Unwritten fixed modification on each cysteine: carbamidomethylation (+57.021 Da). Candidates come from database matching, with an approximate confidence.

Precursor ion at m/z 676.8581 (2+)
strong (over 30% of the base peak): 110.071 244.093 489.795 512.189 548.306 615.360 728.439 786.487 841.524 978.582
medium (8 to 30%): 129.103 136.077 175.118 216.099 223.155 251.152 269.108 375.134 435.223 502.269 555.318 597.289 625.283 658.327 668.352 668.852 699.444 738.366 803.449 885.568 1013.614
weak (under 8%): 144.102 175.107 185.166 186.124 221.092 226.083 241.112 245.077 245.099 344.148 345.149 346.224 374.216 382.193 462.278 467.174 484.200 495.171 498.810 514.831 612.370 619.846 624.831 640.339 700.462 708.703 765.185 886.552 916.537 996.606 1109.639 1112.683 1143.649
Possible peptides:
#1 NEMHLLIQQAR (99%)
Modifications: none
Chemical formula: C57H97N19O17S
Theoretical neutral mass: 1351.7031 Da
Matched intensity: 64%
Bonds covered: 9 of 10
Observed mass: 1351.702 Da
Stretches of unproven order: Q9-A10
What each peak is: imm H at 110.071; y1 at 175.118; a2 at 216.099; int HL-CO at 223.155; b2-H2O at 226.083; int MH-CO at 241.112; b2 at 244.093; int HL at 251.152; int MH at 269.108; y3 at 374.216; b3 at 375.134; int MHL at 382.193; a4 at 484.200; y8^2+ at 489.795; b4-NH3 at 495.171; y4 at 502.269; b4 at 512.189; y9^2+ at 555.318; y5 at 615.360; y10^2+ at 619.846; b5 at 625.283; precursor-NH3^2+ at 668.352; precursor-NH3^2+ M+1 at 668.852; y6 at 728.439; b6 at 738.366; y7 at 841.524; y8 at 978.582; y9 at 1109.639

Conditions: The sample is from Homo sapiens. Fragment ions were generated by HCD.